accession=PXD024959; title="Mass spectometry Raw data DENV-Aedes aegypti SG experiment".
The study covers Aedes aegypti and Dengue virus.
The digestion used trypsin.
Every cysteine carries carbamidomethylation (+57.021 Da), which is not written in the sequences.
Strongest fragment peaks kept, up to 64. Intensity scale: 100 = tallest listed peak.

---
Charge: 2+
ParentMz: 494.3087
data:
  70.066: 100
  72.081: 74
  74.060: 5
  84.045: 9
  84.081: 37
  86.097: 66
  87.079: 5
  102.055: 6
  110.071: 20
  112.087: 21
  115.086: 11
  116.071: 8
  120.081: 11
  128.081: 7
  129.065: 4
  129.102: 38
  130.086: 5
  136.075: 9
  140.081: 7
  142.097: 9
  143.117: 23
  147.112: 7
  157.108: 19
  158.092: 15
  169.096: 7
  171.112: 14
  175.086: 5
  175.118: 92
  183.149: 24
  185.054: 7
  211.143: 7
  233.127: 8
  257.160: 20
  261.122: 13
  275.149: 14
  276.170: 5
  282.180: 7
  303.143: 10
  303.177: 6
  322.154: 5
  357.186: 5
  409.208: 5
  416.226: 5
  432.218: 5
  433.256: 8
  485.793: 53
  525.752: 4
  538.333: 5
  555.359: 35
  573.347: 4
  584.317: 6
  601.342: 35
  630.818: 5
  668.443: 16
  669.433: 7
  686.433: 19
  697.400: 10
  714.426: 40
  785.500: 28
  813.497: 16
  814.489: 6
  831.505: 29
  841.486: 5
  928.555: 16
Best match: RYLPAIVR 0.50; or RYLPALVR 0.50
The sequence fits with Ile and with Leu.
Measured neutral mass: 986.603 Da
Peak annotations for the first candidate: {"P immonium": 70.066, "V immonium": 72.081, "L/I immonium": 86.097, "R-NH3 immonium": 112.087, "Y immonium": 136.075, "y1-H2O": 157.108, "y1-NH3": 158.092, "int PA": 169.096, "y1": 175.118, "int LP-CO": 183.149, "int LP": 211.143, "y2-NH3": 257.160, "int LPA": 282.180, "b2-NH3": 303.143, "b3-NH3": 416.226, "b3": 433.256, "p-NH3++": 485.793, "y5-NH3": 538.333, "y5": 555.359, "a5": 573.347, "b5-NH3": 584.317, "b5": 601.342, "y6": 668.443, "a6": 686.433, "b6-NH3": 697.400, "b6": 714.426, "a7": 785.500, "b7": 813.497, "y7": 831.505}